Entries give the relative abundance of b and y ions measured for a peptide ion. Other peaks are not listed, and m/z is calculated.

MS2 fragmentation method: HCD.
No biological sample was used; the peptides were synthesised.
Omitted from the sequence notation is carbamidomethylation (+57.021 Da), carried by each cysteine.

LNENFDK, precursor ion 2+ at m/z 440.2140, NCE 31
• 147.113 294 <y1>
• 228.134 237 <b2>
• 262.140 205 <y2>
• 357.177 27 <b3>
• 409.208 229 <y3>
• 523.251 306 <y4>
• 652.294 524 <y5>
• 766.337 1000 <y6>

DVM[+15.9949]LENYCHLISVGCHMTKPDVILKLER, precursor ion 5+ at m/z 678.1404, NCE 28
• 175.119 517 <y1>
• 215.103 1000 <b2>
• 362.138 944 <b3>
• 417.246 459 <y3>
• 435.792 451 <y7^2>
• 527.304 227 <y13^3>
• 541.832 294 <y9^2>
• 545.341 699 <y4>
• 599.655 122 <y15^3>
• 605.880 104 <y10^2>
• 656.403 147 <y11^2>
• 658.425 775 <y5>
• 661.689 461 <y17^3>
• 699.383 562 <y18^3>
• 721.924 289 <y12^2>
• 737.078 290 <y19^3>
• 782.764 216 <y20^3>
• 795.868 207 <b13^2>
• 870.468 253 <y14^2>
• 890.462 290 <y22^3>
• 898.979 326 <y15^2>
• 928.477 393 <y23^3>
• 948.513 136 <y16^2>
• 971.491 366 <y24^3>
• 992.029 572 <y17^2>
• 1048.571 301 <y18^2>
• 1082.657 530 <y9>
• 1173.643 129 <y20^2>

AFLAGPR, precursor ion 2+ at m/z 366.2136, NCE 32
• 175.119 108 <y1>
• 219.113 330 <b2>
• 257.161 8 <y5^2>
• 272.172 41 <y2>
• 329.193 313 <y3>
• 332.197 30 <b3>
• 400.230 941 <y4>
• 513.314 1000 <y5>
• 660.383 57 <y6>

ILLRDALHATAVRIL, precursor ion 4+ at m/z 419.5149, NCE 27
• 132.102 13 <y1>
• 227.175 46 <b2>
• 245.186 6 <y2>
• 248.684 2 <b4^2>
• 250.681 1 <y4^2>
• 311.527 15 <b8^3>
• 335.206 4 <b9^3>
• 336.724 6 <y6^2>
• 341.716 3 <b6^2>
• 368.889 3 <b10^3>
• 372.242 3 <y7^2>
• 401.287 28 <y3>
• 440.772 81 <y8^2>
• 445.933 38 <y12^3>
• 466.787 19 <b8^2>
• 477.625 188 <b13^3>
• 483.628 587 <y13^3>
• 500.355 62 <y4>
• 502.306 11 <b9^2>
• 515.319 265 <b14^3>
• 521.323 1000 <y14^3>
• 532.832 15 <y10^2>
• 552.830 6 <b10^2>
• 571.393 104 <y5>
• 588.348 3 <b11^2>
• 590.346 8 <y11^2>
• 611.388 1 <b5>
• 668.396 3 <y12^2>
• 672.440 179 <y6>
• 682.425 114 <b6>
• 715.933 2 <b13^2>
• 724.938 1 <y13^2>
• 743.477 150 <y7>
• 795.509 16 <b7>
• 880.536 6 <y8>

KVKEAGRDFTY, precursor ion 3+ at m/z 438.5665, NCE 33
• 182.081 1000 <y1>
• 228.171 114 <b2>
• 283.129 104 <y2>
• 442.751 329 <b8^2>
• 516.285 249 <b9^2>
• 566.809 250 <b10^2>
• 758.347 61 <y6>
• 829.384 38 <y7>
• 958.427 52 <y8>

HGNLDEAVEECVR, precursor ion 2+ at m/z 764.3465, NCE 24
• 175.119 196 <y1>
• 195.088 1000 <b2>
• 274.187 51 <y2>
• 309.131 371 <b3>
• 422.215 429 <b4>
• 434.218 185 <y3>
• 537.242 646 <b5>
• 563.261 301 <y4>
• 666.284 279 <b6>
• 692.303 480 <y5>
• 695.817 89 <y12^2>
• 737.321 219 <b7>
• 791.372 365 <y6>
• 836.390 253 <b8>
• 862.409 439 <y7>
• 965.432 177 <b9>
• 991.451 684 <y8>
• 1094.475 120 <b10>
• 1106.478 674 <y9>
• 1219.562 349 <y10>
• 1333.605 780 <y11>
• 1353.574 74 <b12>
• 1390.627 688 <y12>

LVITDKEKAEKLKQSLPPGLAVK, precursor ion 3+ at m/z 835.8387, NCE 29
• 147.113 223 <y1>
• 213.160 433 <b2>
• 244.166 58 <y5^2>
• 246.181 134 <y2>
• 317.218 105 <y3>
• 326.244 89 <b3>
• 564.319 37 <b10^2>
• 569.353 102 <y11^2>
• 584.377 91 <y6>
• 625.895 56 <y12^2>
• 628.366 59 <b11^2>
• 681.429 1000 <y7>
• 684.909 313 <b12^2>
• 689.943 45 <y13^2>
• 748.956 379 <b13^2>
• 789.983 73 <y15^2>
• 794.513 112 <y8>
• 799.456 61 <b7>
• 812.985 281 <b14^2>
• 854.030 115 <y16^2>
• 856.501 141 <b15^2>
• 881.545 208 <y9>
• 913.043 717 <b16^2>
• 918.551 121 <y17^2>
• 961.570 80 <b17^2>
• 982.599 177 <y18^2>
• 1009.604 267 <y10>
• 1038.607 55 <b19^2>
• 1040.112 176 <y19^2>
• 1090.636 390 <y20^2>
• 1095.149 158 <b20^2>
• 1127.631 77 <b10>
• 1130.667 224 <b21^2>
• 1137.699 100 <y11>
• 1147.178 363 <y21^2>
• 1180.202 109 <b22^2>
• 1255.726 66 <b11>

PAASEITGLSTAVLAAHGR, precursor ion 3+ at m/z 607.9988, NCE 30
• 169.097 446 <b2>
• 175.119 133 <y1>
• 220.622 52 <y4^2>
• 232.140 132 <y2>
• 240.134 300 <b3>
• 256.140 66 <y5^2>
• 312.682 242 <y6^2>
• 327.166 107 <b4>
• 362.217 95 <y7^2>
• 369.199 238 <y3>
• 397.735 83 <y8^2>
• 440.236 436 <y4>
• 448.259 87 <y9^2>
• 456.209 166 <b5>
• 491.775 156 <y10^2>
• 511.274 900 <y5>
• 569.293 158 <b6>
• 576.828 144 <y12^2>
• 624.358 1000 <y6>
• 627.352 228 <y13^2>
• 670.341 78 <b7>
• 683.894 133 <y14^2>
• 723.426 538 <y7>
• 727.362 302 <b8>
• 748.415 70 <y15^2>
• 791.931 112 <y16^2>
• 794.463 289 <y8>
• 827.450 254 <y17^2>
• 840.446 166 <b9>
• 862.968 169 <y18^2>
• 895.511 197 <y9>
• 982.543 335 <y10>
• 1099.563 104 <b12>
• 1152.648 98 <y12>
• 1198.631 83 <b13>
• 1253.696 88 <y13>

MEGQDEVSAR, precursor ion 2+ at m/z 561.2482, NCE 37
• 175.119 147 <y1>
• 246.156 59 <y2>
• 261.090 304 <b2>
• 318.112 70 <b3>
• 333.188 286 <y3>
• 402.696 4 <y7^2>
• 432.257 270 <y4>
• 446.170 5 <b4>
• 561.299 376 <y5>
• 676.326 458 <y6>
• 804.385 100 <y7>
• 861.406 1000 <y8>
• 990.449 267 <y9>